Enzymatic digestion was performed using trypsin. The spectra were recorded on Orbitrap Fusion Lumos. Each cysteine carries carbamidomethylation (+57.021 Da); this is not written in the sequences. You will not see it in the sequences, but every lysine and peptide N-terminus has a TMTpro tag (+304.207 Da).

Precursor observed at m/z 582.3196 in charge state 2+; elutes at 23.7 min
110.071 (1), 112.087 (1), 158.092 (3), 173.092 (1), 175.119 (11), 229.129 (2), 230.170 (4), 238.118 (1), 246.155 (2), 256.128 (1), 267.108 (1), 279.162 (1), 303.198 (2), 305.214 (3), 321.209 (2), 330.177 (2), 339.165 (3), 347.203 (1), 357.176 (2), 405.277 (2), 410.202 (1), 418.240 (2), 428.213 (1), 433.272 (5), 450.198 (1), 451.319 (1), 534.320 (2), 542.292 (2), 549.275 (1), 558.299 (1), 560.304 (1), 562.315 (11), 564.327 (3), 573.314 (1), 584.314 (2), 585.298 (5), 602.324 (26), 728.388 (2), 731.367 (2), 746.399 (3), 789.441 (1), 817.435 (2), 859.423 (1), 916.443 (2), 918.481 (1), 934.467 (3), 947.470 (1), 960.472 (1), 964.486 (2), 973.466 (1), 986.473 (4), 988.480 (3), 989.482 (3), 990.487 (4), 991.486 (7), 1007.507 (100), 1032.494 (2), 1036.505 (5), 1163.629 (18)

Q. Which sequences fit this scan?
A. QEPSATAR
Certainty: confident

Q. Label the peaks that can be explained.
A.
y1+: 175.119
y2+: 246.155
y3+: 347.203
y4+: 418.240
y6+: 602.324
y7+: 731.367
b1+: 433.272
b2+: 562.315
b4+: 746.399
b5+: 817.435
b6+: 918.481
y1-NH3+: 158.092
y2-NH3+: 229.129
y3-NH3+: 330.177
y6-H2O+: 584.314
y6-NH3+: 585.298
b4-H2O+: 728.388
a1+: 405.277
a2+: 534.320
a5+: 789.441
precursor-H2O++: 573.314
precursor+: 1163.629
PSA-H2O internal: 238.118
PSA internal: 256.128
PSAT internal: 357.176
PSATA internal: 428.213
R-NH3 immonium: 112.087
whole tag: 305.214

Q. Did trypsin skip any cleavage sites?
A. None.

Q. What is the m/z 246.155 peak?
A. The signal at m/z 246.155 is annotated y2+: the last 2 residues (AR), charge 1+.